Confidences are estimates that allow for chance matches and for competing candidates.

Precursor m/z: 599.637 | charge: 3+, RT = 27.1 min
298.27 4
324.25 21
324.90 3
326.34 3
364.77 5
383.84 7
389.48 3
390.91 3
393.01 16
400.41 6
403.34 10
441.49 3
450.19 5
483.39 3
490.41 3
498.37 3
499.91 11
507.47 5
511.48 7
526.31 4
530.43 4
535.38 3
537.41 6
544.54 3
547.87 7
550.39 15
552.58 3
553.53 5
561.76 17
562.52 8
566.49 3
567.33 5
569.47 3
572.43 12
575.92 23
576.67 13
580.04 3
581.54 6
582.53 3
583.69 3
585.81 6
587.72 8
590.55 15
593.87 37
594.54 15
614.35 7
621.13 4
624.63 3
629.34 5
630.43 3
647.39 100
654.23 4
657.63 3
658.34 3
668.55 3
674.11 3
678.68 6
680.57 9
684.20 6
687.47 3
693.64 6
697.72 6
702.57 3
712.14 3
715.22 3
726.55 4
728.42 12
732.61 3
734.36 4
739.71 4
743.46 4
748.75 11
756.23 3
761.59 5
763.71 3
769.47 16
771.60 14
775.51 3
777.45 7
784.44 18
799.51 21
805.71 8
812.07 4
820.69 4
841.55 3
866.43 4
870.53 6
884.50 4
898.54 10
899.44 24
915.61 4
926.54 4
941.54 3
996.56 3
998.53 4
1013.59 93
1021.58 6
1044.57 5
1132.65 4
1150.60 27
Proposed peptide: VRGVAMNAVDHPFGGGGR [99%]
Modifications: none | Calculated mass: 1795.8900 Da | Intensity explained: 53% | Backbone bonds with an ion: 10 of 17 | Neutral mass: 1795.889 Da | Order taken from the database: V1-R2, G3-A5, G14-R18
Annotation: 403.34: y5; 550.39: y6 +F; 647.39: y7 +P; 324.25: y7(2+); 784.44: y8 +H; 393.01: y8(2+); 899.44: y9 +D; 998.53: y10 +V; 499.91: y10(2+); 771.60: y16(2+); 483.39: b5; 614.35: b6 +M; 728.42: b7 +N; 799.51: b8 +A; 898.54: b9 +V; 1013.59: b10 +D; 1150.60: b11 +H; 575.92: b11(2+); 593.87: parent-H2O(3+)

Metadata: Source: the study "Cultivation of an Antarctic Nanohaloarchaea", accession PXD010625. Sample details: run type: fraction series; organism: Candidatus Nanohaloarchaeum antarcticus with Halorubrum lacusprofundi (enrichment co-culture); material: cells (whole cell protein extract); extract: SDS-PAGE gel slice, in-gel trypsin digest; fraction: gel slice below 52 kDa. The proteins were cleaved with trypsin. Instrument used: Orbitrap Fusion Lumos. Fragment m/z values are accurate only to about 0.5.